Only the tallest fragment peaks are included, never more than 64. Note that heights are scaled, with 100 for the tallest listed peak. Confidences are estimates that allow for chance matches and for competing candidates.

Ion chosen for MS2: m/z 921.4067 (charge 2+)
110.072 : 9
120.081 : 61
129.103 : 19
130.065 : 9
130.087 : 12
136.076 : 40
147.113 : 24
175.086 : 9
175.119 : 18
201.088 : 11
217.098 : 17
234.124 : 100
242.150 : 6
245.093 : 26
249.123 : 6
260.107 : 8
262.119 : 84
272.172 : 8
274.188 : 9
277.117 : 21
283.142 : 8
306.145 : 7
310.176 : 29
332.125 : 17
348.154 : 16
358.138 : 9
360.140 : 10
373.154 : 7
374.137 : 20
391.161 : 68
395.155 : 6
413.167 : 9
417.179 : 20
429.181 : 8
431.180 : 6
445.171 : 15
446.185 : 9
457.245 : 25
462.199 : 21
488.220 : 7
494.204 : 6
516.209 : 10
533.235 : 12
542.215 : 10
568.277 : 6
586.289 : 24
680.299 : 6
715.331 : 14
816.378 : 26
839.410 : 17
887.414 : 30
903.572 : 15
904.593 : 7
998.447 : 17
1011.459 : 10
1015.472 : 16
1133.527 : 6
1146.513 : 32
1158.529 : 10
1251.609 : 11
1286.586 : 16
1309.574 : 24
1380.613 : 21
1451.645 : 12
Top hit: NFEAAYMQATEEFYK
Match probability: 99%
Mass error: +0.6 ppm; Intensity explained: 76%; Precursor neutral mass: 1840.799 Da; Termini: one end was not made by the enzyme
Peaks accounted for: 147.113 y1, 310.176 y2, 457.245 y3, 586.289 y4, 715.331 y5, 816.378 y6, 887.414 y7, 1015.472 y8, 1146.513 y9, 1309.574 y10, 1380.613 y11, 1451.645 y12, 262.119 b2, 391.161 b3, 462.199 b4, 533.235 b5, 129.103 y1-H2O, 130.087 y1-NH3, 568.277 y4-H2O, 998.447 y8-NH3, 245.093 b2-NH3, 373.154 b3-H2O, 374.137 b3-NH3, 445.171 b4-NH3, 516.209 b5-NH3, 234.124 a2, 201.088 EA internal, 249.123 FE-CO internal, 260.107 MQ internal, 277.117 FE internal, 306.145 AAY internal, 348.154 FEA internal, 360.140 TEE internal, 431.180 ATEE internal, 494.204 AYMQ internal, 120.081 Imm-F, 136.076 Imm-Y

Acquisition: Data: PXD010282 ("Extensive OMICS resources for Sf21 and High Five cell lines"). Organisms in this study: Spodoptera frugiperda and Trichoplusia ni. The sample: strain: Sf21; material: cells; extract: tryptic peptides, high pH reversed-phase prefractionated; method: MaxQuant Andromeda peak list, HCD FTMS. Peptides were produced with trypsin as the protease. Peaks come from MaxQuant's processed lists, in which most multiply charged fragments are given as 1+.